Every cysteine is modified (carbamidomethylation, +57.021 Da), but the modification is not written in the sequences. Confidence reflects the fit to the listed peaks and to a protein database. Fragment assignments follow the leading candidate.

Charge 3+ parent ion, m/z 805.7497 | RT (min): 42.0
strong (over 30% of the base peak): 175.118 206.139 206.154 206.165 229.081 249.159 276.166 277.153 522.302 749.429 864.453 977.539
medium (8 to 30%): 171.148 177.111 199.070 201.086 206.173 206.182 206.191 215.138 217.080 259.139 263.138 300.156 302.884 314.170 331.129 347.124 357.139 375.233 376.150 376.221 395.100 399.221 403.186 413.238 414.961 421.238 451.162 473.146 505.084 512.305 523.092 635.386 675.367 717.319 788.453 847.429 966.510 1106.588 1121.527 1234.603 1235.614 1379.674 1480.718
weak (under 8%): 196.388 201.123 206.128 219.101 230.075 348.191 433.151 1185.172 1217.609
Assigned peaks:
175.12: y1
199.07: int SE-H2O
201.09: int AE
201.12: int VT
217.08: int SE
230.08: int DN
249.16: a2
259.14: y2-NH3
263.14: int YV
276.17: y2
277.15: b2
300.16: int VAE
314.17: int AEL
348.19: int FVT
375.23: y3
376.22: b3
399.22: int VVAE
413.24: int VAEL
522.30: y4
635.39: y5
675.37: b6
749.43: y6
788.45: b7
847.43: y7-NH3
864.45: y7
977.54: y8
1106.59: y9
1217.61: y10-H2O
1235.61: y10
1379.67: y12
1480.72: y13
Top hit: LYVVAELFTGSEELDNIFVTR, 0.99
PTMs: none
Theoretical neutral mass: 2414.2369 Da
Error: -4.0 ppm
Backbone bonds with an ion: 16 of 20
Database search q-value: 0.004
Taxon: Mus musculus
Cleavage: one end was not made by the enzyme
Stretches of unproven order: L1-Y2, V4-E6, G10-S11

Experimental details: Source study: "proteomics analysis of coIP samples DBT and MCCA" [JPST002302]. Organism: Mus musculus. The sample: treatment: anti-DBT antibody pull-down. The digest was prepared with trypsin. Instrument used: Q Exactive. Fragmentation used: HCD.